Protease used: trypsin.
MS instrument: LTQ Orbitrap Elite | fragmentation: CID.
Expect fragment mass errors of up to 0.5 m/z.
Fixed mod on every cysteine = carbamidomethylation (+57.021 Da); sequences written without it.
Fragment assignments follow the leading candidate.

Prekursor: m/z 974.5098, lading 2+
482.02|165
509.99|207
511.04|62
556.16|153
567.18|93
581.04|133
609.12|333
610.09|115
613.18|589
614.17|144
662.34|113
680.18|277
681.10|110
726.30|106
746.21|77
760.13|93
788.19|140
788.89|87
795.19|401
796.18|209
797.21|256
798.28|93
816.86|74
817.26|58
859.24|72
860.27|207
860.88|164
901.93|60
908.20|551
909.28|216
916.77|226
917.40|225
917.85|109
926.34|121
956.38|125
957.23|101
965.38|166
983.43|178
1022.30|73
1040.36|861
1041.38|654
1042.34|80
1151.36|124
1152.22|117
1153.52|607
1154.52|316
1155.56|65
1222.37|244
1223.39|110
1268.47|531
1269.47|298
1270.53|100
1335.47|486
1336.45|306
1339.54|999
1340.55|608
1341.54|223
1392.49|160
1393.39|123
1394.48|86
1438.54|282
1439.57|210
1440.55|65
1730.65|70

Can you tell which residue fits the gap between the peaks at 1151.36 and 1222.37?
The peaks are 71.01 apart, matching alanine (A) with residue mass 71.04.

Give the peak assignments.
| m/z | ion |
|---|---|
| 556.16 | y6 |
| 613.18 | y7 +G |
| 726.30 | y8 +I |
| 797.21 | y9 +A |
| 926.34 | y10 +E |
| 983.43 | y11 +G |
| 1040.36 | y12 +G |
| 1153.52 | y13 +I |
| 1268.47 | y14 +D |
| 1339.54 | y15 +A |
| 1438.54 | y16 +V |
| 788.19 | y17++ +H |
| 816.86 | y18++ +G |
| 860.27 | y19++ +S |
| 916.77 | y20++ +L |
| 509.99 | b5 |
| 609.12 | b6 +V |
| 680.18 | b7 +A |
| 795.19 | b8 +D |
| 908.20 | b9 +I |
| 1022.30 | b11 +GG |
| 1151.36 | b12 +E |
| 1222.37 | b13 +A |
| 1335.47 | b14 +I |
| 1392.49 | b15 +G |
| 1730.65 | b19 |
| 482.02 | a5 |
| 581.04 | a6 |
| 511.04 | b5 M+1 |
| 610.09 | b6 M+1 |
| 614.17 | y7 M+1 |
| 681.10 | b7 M+1 |
| 796.18 | b8 M+1 |
| 798.28 | y9 M+1 |
| 1041.38 | y12 M+1 |
| 1154.52 | y13 M+1 |
| 1223.39 | b13 M+1 |
| 1269.47 | y14 M+1 |
| 1336.45 | b14 M+1 |
| 1340.55 | y15 M+1 |
| 1393.39 | b15 M+1 |
| 1439.57 | y16 M+1 |

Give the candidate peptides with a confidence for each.
DLSGHVADIGGEAIGPAGLAK
P(correct): 99%

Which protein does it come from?
2-hydroxyhepta-2,4-diene-1,7-dioate isomerase (A4A59_07605, A0A154IR82, Rhizobium leguminosarum), residues 25 to 45; number of other genes with the same peptide: 5.

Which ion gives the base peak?
m/z 1339.54 is y15: the last 15 residues (ADIGGEAIGPAGLAK), charge 1+.

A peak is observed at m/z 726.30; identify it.
m/z 726.30 is y8: the last 8 residues (IGPAGLAK), charge 1+.